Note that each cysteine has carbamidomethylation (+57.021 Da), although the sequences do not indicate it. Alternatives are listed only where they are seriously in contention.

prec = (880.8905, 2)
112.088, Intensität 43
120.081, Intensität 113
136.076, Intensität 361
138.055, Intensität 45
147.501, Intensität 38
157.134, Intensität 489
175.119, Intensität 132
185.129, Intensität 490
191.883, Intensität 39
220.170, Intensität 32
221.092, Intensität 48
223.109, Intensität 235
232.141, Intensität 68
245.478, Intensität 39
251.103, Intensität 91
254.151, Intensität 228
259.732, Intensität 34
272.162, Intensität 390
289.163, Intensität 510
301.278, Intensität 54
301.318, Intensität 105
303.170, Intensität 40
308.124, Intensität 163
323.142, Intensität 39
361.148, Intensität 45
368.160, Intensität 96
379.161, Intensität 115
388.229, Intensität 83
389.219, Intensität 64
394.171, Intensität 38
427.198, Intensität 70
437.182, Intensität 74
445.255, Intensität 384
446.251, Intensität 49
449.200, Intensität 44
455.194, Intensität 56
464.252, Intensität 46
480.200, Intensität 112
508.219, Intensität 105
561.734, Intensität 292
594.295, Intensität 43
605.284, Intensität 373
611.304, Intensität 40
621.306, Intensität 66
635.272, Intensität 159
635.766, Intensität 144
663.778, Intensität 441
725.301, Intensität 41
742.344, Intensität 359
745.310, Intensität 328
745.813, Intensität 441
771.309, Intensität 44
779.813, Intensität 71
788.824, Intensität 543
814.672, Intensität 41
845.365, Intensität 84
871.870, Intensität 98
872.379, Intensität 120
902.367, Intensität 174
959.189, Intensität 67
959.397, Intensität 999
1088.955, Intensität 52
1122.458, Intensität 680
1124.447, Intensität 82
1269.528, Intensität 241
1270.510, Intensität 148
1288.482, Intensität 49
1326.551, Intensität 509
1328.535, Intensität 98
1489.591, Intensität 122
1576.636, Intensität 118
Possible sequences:
- ALSYGFYGCHCGVGGR (confident)
Modifications: only the fixed ones
Chemical formula: C76H109N23O22S2
Calculated mass: 1759.7559 Da
Explained intensity: 83%
Backbone bonds with an ion: 15 of 15
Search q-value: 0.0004
Protein: Phospholipase A2, membrane associated (PLA2G2A, P14555)
Location: 38-53
Organism: Homo sapiens
Observed mass: 1759.766 Da
Interpreted peaks:
ion	m/z
imm(R-NH3)	112.088
imm(F)	120.081
imm(Y)	136.076
a2	157.134
y1	175.119
b2	185.129
internal YG	221.092
internal SY-CO	223.109
y2	232.141
internal SY	251.103
b3-H2O	254.151
b3	272.162
y3	289.163
internal SYG	308.124
internal YGF	368.160
y4	388.229
y5	445.255
internal SYGF	455.194
y9++	480.200
y10++	561.734
y6	605.284
b6-H2O	621.306
y11++	635.272
y12++	663.778
y7	742.344
y13++	745.310
y13++ isotope	745.813
y14-H2O++	779.813
y14++	788.824
y15++	845.365
precursor-H2O++	871.870
precursor-NH3++	872.379
y8	902.367
y9	959.397
y10	1122.458
y11	1269.528
y12	1326.551
y14	1576.636

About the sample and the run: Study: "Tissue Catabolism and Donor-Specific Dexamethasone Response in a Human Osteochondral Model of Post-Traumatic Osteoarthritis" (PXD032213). The sample analysed here came from Homo sapiens. Recorded for this sample: material: articular cartilage; clinical group: normal (Collins grade 0-1); treatment: no treatment; time: 21 days culture; medium: low-glucose phenol red-free DMEM. Proteolytic enzyme: trypsin. Fragmentation by HCD; spectra measured on Q Exactive HF-X.